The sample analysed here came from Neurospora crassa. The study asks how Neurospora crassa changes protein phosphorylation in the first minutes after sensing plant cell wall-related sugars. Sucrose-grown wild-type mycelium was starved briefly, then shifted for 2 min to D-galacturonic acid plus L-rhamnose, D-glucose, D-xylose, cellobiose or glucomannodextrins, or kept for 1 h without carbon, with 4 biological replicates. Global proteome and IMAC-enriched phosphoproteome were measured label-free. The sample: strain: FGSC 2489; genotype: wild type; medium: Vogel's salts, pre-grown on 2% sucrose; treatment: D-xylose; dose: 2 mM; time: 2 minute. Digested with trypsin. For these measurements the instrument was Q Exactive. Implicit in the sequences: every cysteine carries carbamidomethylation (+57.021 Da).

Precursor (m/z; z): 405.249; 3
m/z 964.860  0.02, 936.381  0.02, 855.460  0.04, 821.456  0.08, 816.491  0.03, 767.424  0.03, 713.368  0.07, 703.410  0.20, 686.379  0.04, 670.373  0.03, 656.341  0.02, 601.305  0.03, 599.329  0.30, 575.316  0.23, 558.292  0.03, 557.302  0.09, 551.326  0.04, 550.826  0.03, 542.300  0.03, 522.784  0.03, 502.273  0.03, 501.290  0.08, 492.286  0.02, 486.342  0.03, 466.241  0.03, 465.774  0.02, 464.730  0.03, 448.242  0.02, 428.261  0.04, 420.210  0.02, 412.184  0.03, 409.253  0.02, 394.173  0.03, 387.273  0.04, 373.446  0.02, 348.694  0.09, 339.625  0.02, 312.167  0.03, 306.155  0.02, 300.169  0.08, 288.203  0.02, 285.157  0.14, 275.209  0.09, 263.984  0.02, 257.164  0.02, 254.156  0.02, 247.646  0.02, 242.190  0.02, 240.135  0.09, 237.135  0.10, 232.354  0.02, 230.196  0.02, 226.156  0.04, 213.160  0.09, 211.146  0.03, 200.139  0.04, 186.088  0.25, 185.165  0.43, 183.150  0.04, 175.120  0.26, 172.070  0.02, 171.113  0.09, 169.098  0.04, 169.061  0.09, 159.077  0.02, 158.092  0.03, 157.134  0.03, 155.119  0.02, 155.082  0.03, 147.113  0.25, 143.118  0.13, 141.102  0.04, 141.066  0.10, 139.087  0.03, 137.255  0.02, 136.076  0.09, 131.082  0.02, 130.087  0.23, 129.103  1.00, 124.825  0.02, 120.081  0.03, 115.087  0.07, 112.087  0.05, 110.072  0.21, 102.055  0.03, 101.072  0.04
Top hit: IVANLKGNEKK
Assignment confidence: very high, 99%
Mods: none
Molecular formula: C53H96N16O16
Theoretical neutral mass: 1212.7190 Da
Bonds covered: 8 of 10
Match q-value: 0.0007
Protein match: 60S ribosomal protein L18 (NCU03988, Q7RXJ4)
Residues: 66-76
Measured neutral mass: 1212.725 Da
Peak labels: y1-H2O = 129.103 | a2 = 185.165 | y1 = 147.113 | y1-NH3 = 130.087 | y5 = 575.316 | y6 = 703.410 | int(VAN) = 285.157 | y5-H2O = 557.302 | b2 = 213.160 | y2 = 275.209 | y9++ = 501.290 | int(KGN) = 300.169 | y10++ 13C = 551.326 | y6-NH3 = 686.379 | imm. E = 102.055 | y10++ = 550.826 | y5-NH3 = 558.292 | y7 = 816.491 | y8++ = 465.774 | y9-H2O++ = 492.286